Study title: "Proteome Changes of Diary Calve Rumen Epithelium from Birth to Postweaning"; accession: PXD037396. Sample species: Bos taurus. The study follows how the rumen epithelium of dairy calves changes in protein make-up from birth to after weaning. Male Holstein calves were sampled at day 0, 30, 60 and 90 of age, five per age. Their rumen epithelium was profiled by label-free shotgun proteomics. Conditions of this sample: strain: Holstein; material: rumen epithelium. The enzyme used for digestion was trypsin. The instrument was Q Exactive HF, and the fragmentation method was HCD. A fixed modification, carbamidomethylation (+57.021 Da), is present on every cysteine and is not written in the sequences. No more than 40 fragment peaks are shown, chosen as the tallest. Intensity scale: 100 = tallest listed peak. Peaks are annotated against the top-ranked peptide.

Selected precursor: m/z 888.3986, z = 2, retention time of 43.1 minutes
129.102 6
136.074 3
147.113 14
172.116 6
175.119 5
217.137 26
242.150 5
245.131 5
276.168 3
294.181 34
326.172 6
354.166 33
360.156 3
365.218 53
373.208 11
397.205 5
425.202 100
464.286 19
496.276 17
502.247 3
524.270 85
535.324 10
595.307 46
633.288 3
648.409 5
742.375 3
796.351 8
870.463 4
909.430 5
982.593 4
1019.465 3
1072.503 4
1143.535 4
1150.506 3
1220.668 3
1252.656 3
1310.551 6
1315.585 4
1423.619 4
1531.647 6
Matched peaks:
129.10,y_1-H2O
136.07,Y immonium
147.11,y_1
217.14,a_2
245.13,b_2
360.16,b_3
373.21,y_3
502.25,y_4
633.29,y_5
796.35,y_6
909.43,y_7
1072.50,y_8
1143.54,y_9
1315.59,y_11
1531.65,y_13
Peptide candidates: {"MIDTGDAYIYMEPEK": 0.99}
Mods: none
Elemental formula: C78H118N16O27S2
Calculated monoisotopic mass: 1774.7794 Da
Precursor error: +1.8 ppm
Matched intensity: 18%
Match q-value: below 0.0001
Source protein: Leucine--tRNA ligase, cytoplasmic (LARS1, A0A3S5ZPT9)
Residues: 498-512
Precursor neutral mass: 1774.783 Da
Residues whose order the peaks leave open: M1-I2, G5-D6, P13-E14